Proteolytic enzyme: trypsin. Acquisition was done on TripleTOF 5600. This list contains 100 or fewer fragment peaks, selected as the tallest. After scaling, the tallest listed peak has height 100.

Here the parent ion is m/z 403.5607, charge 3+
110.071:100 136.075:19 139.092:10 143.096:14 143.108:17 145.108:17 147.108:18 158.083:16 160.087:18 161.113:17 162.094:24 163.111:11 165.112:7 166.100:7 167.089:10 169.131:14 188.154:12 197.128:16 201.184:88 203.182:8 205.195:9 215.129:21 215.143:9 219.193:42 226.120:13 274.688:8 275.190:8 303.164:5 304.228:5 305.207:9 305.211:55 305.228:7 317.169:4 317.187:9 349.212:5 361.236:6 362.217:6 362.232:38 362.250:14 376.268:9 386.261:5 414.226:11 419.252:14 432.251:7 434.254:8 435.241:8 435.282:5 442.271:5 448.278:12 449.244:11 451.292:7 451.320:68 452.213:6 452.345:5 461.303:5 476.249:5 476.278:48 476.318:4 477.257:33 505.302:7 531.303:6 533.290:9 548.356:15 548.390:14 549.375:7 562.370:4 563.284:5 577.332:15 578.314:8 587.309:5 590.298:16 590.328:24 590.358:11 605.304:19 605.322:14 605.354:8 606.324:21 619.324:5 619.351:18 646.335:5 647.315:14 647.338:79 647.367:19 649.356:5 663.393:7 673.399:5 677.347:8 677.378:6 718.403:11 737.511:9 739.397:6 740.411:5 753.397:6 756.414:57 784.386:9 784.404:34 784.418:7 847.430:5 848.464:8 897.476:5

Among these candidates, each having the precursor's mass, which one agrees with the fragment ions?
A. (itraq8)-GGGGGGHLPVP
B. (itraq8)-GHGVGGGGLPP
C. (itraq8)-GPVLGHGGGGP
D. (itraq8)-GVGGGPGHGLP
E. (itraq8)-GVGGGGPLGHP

It is A, (itraq8)-GGGGGGHLPVP. A count of matched b and y ions gives 12 for A, 2 for B, 2 for C, 4 for D and 4 for E.

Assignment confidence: 0.99
Explained peaks:
mz,ion
110.071,immonium H
197.128,y2-H2O
215.143,y2
305.211,cleaved tag
362.232,b1
419.252,b2
448.278,a3
449.244,b8++
476.278,b3
505.302,a4
533.290,b4
590.328,b5
619.351,y6
647.338,b6
784.404,b7
847.430,y10
897.476,b8